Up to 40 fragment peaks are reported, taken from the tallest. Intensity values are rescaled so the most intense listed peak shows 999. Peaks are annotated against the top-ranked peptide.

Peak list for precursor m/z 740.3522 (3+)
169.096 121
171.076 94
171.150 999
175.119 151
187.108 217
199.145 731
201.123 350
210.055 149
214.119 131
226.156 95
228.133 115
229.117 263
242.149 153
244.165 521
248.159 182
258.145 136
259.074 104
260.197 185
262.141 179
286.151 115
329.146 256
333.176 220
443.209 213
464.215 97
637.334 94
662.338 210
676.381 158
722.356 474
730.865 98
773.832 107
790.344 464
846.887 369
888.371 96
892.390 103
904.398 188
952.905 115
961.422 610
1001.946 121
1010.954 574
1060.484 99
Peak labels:
262.141 y2
333.176 y3
464.215 y4
790.344 y16++
846.887 y17++
904.398 y18++
961.422 y19++
1010.954 y20++
1060.484 y21++
199.145 b2
952.905 y19-NH3++
1001.946 y20-H2O++
171.150 a2
201.123 internal DL-CO
214.119 internal VN
228.133 internal LGG
229.117 internal DL
329.146 internal VND
Proposed sequence: VVVNDLGGDRHGTSSSSSMADK (probable, 90%)
Modifications: none; Formula: C88H147N29O36S; Theoretical neutral mass: 2218.0284 Da; Cleavages seen: 9 of 21; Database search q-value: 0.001; Precursor neutral mass: 2218.035 Da; Residues whose order the peaks leave open: G7-S18, D21-K22

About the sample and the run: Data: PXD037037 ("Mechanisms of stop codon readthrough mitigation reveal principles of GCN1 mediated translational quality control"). Organisms in this study: Caenorhabditis elegans and Homo sapiens. Proteins were subjected to digestion with trypsin. Instrument: Q Exactive HF, HCD.